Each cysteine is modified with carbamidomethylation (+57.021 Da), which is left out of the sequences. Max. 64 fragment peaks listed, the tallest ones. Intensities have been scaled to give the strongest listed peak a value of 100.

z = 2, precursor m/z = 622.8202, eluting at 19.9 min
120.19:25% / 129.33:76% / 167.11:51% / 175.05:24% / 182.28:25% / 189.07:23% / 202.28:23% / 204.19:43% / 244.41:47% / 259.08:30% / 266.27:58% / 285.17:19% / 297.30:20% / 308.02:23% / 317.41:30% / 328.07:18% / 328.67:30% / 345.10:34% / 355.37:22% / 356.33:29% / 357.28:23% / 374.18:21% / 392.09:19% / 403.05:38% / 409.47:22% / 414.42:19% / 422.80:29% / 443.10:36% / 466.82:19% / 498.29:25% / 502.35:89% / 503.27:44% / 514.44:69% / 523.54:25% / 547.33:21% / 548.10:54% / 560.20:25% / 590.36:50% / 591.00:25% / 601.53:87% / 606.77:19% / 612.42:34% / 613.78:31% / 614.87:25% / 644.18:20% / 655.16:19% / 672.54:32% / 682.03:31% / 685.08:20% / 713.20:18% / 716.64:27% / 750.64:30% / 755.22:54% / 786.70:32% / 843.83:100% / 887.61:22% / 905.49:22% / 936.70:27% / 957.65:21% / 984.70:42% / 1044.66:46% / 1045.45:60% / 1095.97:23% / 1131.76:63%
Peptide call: LSSNGNAVQAQR (very strong)
Chemical formula: C49H85N19O19; Theoretical neutral mass: 1243.6269 Da; Bonds covered: 7 of 11; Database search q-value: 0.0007; Precursor neutral mass: 1243.626 Da; Order taken from the database: N4-G5, Q9-R12
Fragment annotation: y3-H2O+ = 356.33, y4+ = 502.35, y5+ = 601.53, p-H2O++ = 613.78, y6+ = 672.54, y7+ = 786.70, y9+ = 957.65, y10+ = 1044.66, y11+ = 1131.76

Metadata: Proteins were proteolysed with trypsin. Fragmentation | HCD. Expect fragment mass errors of up to 0.5 m/z.